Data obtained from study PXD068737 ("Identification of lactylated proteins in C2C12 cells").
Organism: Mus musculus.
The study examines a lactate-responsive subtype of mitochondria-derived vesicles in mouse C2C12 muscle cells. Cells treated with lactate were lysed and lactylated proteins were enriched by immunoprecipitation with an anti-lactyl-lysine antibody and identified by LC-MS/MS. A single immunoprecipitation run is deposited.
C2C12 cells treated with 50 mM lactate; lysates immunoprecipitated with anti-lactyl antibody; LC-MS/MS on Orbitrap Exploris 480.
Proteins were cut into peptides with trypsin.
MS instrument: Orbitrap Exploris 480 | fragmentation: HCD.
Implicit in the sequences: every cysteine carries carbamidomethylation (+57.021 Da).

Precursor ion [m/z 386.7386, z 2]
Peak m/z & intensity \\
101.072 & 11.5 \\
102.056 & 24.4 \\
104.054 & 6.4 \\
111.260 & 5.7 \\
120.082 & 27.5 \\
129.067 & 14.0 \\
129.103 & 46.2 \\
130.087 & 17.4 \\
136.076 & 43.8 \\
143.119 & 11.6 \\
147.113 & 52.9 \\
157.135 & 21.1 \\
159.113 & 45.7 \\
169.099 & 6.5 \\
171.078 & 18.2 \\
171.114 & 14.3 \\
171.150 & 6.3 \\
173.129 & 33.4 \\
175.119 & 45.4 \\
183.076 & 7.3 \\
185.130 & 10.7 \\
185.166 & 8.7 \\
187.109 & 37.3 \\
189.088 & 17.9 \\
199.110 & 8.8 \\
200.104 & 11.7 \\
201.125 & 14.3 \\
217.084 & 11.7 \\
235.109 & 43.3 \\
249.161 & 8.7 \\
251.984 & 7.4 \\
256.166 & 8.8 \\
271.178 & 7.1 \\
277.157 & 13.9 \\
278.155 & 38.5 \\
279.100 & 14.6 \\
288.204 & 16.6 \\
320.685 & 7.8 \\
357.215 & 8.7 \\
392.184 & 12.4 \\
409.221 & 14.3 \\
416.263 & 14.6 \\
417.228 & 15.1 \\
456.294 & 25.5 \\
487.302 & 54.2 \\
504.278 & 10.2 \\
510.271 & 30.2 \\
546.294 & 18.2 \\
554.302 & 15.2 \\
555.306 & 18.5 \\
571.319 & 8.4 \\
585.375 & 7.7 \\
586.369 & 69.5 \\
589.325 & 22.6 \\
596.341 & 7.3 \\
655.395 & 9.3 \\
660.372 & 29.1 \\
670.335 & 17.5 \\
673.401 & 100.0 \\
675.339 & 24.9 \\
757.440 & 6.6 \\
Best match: VSVAQLR - confident, 99%
Calculated monoisotopic mass: 771.4603 Da; Matched intensity: 33%; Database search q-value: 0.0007; Protein: Supervillin (Svil, Q8K4L3); Position in protein: 553-559; Protein's organism: Mus musculus; Neutral mass: 771.463 Da
What each peak is:
| m/z | ion |
|---|---|
| 101.07 | imm Q |
| 159.11 | a_2 |
| 169.10 | b_2-H2O |
| 175.12 | y_1 |
| 187.11 | b_2 |
| 271.18 | y_2-NH3 |
| 288.20 | y_2 |
| 357.22 | b_4 |
| 416.26 | y_3 |
| 487.30 | y_4 |
| 586.37 | y_5 |
| 655.40 | y_6-H2O |
| 673.40 | y_6 |